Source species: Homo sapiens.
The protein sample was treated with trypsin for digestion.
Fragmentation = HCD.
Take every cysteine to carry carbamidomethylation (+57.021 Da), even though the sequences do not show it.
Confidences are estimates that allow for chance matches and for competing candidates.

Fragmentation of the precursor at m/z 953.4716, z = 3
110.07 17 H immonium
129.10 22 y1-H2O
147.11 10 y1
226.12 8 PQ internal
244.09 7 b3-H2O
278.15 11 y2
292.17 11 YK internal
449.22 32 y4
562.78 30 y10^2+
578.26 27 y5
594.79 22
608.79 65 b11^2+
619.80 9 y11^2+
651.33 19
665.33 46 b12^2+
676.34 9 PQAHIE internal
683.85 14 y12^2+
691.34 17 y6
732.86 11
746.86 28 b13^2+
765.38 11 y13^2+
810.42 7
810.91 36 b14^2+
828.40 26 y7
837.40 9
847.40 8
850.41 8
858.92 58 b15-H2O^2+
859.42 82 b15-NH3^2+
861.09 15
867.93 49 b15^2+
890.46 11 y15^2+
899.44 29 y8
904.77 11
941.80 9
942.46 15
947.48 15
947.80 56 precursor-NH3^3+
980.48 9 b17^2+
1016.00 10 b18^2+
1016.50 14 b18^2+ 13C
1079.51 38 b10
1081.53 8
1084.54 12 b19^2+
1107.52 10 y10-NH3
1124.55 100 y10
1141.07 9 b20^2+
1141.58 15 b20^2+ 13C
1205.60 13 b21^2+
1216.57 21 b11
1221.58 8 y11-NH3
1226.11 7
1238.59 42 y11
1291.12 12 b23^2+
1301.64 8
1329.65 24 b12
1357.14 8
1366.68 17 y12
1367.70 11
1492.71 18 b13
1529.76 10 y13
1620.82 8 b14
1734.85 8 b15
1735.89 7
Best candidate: SSSFNTGRIEHLYKNPQAHIEGNMK - secure, 99%
Formula: C123H192N38O39S | Mass error: +0.0 ppm | Intensity explained: 85% | Bond coverage: 13 of 24 | Measured neutral mass: 2857.393 Da | Order taken from the database: S1-E10, P16-Q17, G22-N23